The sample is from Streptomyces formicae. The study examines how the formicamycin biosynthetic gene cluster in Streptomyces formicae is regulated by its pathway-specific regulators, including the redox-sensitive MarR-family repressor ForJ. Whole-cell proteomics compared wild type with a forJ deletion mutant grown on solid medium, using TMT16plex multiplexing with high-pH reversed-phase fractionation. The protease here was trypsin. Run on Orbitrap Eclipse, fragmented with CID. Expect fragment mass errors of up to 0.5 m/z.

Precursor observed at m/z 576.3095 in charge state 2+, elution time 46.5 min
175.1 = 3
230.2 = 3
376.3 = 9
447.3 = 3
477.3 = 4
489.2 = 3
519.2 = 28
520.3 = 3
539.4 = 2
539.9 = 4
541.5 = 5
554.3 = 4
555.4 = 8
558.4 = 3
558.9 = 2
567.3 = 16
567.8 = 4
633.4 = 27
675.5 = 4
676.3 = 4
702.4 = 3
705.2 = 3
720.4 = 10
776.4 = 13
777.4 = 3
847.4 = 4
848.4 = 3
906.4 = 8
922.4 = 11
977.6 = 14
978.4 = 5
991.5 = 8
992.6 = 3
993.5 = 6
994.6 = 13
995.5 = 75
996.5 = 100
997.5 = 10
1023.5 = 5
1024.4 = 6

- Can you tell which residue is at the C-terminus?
  Arginine, symbol R.

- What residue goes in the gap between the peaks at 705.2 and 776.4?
  That is a gap of 71.2, so it matches alanine (A) (residue mass 71.0).

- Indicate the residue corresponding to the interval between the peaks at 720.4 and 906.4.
  Observed difference: 186.0. Matching residue: tryptophan (W). Residue mass: 186.1.

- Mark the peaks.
  175.1 = y1; 376.3 = b1; 447.3 = b2; 519.2 = y4; 520.3 = y4 isotope; 567.3 = parent-H2O++; 633.4 = b4; 702.4 = b5-H2O; 705.2 = y6; 720.4 = b5; 776.4 = y7; 777.4 = y7 isotope; 906.4 = b6; 977.6 = b7; 978.4 = b7 isotope

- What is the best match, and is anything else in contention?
  (tmtpro)-AAGESWAR
P(correct): 99%

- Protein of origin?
  Multifunctional fusion protein (secF, A0A291Q185), residues 180 to 187.